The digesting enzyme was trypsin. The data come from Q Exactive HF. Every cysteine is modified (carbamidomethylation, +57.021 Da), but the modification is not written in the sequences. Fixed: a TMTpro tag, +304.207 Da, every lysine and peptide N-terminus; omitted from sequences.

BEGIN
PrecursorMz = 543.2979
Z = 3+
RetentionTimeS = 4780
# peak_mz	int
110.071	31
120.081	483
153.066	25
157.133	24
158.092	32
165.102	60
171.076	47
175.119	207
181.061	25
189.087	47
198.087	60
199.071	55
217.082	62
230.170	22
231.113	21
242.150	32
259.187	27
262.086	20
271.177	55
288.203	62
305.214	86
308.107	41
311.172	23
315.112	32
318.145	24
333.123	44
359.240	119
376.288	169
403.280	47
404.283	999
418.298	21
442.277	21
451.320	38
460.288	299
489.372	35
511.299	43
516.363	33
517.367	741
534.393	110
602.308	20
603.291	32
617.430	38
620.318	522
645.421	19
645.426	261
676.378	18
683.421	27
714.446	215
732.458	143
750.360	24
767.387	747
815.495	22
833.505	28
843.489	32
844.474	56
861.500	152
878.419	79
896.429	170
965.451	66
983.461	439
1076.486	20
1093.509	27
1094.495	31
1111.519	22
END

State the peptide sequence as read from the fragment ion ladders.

Precursor m/z 543.2979 at 3+ works out to 1626.872 Da neutral mass.

With water plus a proton (19.018) as the starting point, the y ladder from the C-terminus reads:
y1 175.119: +156.101 = R
y2 288.203: +113.084 = L/I
y3 359.240: +71.037 = A
y4 460.288: +101.048 = T
y5 620.318: +160.030 = C(+57.02)
y6 767.387: +147.069 = F
y7 896.429: +129.042 = E
y8 983.461: +87.032 = S
y9 1111.519: +128.058 = Q
From: last y ion; to: whole peptide (MH+); difference: 516.36 = a gap that fits L/I + V, after taking off the terminal +304.21 (order open)

From the N-terminus, the b series, with one proton (1.007) as its origin:
b1 404.283: +403.276 = V with the terminal +304.21
b2 517.367: +113.084 = L/I
b3 645.426: +128.059 = Q
b4 732.458: +87.032 = S
b5 861.500: +129.042 = E

Peptide matched to the spectrum: VLQSEFCTAIR, computed mass 1626.872 Da. Note that the steps do not separate L from I.

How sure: almost certain
Matched peaks: 120.081 = imm. F, 158.092 = y1-NH3, 175.119 = y1, 189.087 = internal SE-CO, 199.071 = internal SE-H2O, 217.082 = internal SE, 242.150 = internal LQ, 262.086 = internal CT, 271.177 = y2-NH3, 288.203 = y2, 305.214 = whole tag, 308.107 = internal FC, 315.112 = internal CTA-H2O, 333.123 = internal CTA, 359.240 = y3, 376.288 = a1, 404.283 = b1, 442.277 = y4-H2O, 460.288 = y4, 489.372 = a2, 517.367 = b2, 602.308 = y5-H2O, 603.291 = y5-NH3, 617.430 = a3, 620.318 = y5, 645.426 = b3, 714.446 = b4-H2O, 732.458 = b4, 750.360 = y6-NH3, 767.387 = y6, 833.505 = a5, 843.489 = b5-H2O, 844.474 = b5-NH3, 861.500 = b5, 878.419 = y7-H2O, 896.429 = y7, 965.451 = y8-H2O, 983.461 = y8, 1093.509 = y9-H2O, 1094.495 = y9-NH3, 1111.519 = y9